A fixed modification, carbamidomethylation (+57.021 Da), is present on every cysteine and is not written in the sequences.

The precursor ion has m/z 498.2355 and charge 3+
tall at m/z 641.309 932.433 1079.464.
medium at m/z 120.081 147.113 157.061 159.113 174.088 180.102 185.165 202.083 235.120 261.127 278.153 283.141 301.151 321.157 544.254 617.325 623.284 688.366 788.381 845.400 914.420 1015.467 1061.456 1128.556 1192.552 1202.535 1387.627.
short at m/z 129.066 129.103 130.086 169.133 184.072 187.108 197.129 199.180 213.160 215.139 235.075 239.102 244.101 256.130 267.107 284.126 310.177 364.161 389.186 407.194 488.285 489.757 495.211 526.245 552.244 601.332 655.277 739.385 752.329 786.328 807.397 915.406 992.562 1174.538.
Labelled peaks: y(5) 641.309, y(8) 932.433, y(9) 1079.464, y(10) 1192.552, y(7) 845.400, y(9)-CH4SO 1015.467, a(2) 174.088, b(2) 202.083, F immonium 120.081, y(10)-CH4SO 1128.556, y(2) 278.153, y(4) 544.254, y(6) 788.381, y(5)++ 321.157, b(3)-H2O 283.141, b(3) 301.151, internal-PH 235.120, internal-SV-CO 159.113, y(1) 147.113, y(8)-H2O 914.420, y(2)-NH3 261.127, y(9)-H2O 1061.456, internal-VL-CO 185.165, internal-PHE 364.161, y(3) 407.194, y(1)-H2O 129.103, b(2)-H2O 184.072, y(3)-H2O 389.186, y(8)-NH3 915.406, y(1)-NH3 130.086, y(10)-H2O 1174.538, internal-SV 187.108, internal-VL 213.160, internal-M(+15.99)S 235.075, b(3)-NH3 284.126, internal-HE 267.107, y(4)-H2O 526.245
Match: NSVLM(+15.99)SGFPHEMK (65%); alternatively NSVIM(+15.99)SGFPHEMK (35%)
Mass alone cannot separate the I and L versions.
Neutral mass: 1491.685 Da

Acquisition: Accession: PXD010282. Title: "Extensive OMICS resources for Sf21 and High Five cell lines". The study's record names Spodoptera frugiperda and Trichoplusia ni. Sample conditions: strain: High Five; material: cells; extract: tryptic peptides, high pH reversed-phase prefractionated; method: MaxQuant Andromeda peak list, HCD FTMS. For digestion, trypsin was used. These are deconvoluted peaks, so an ion of higher charge, the precursor included, can appear at its 1+ m/z.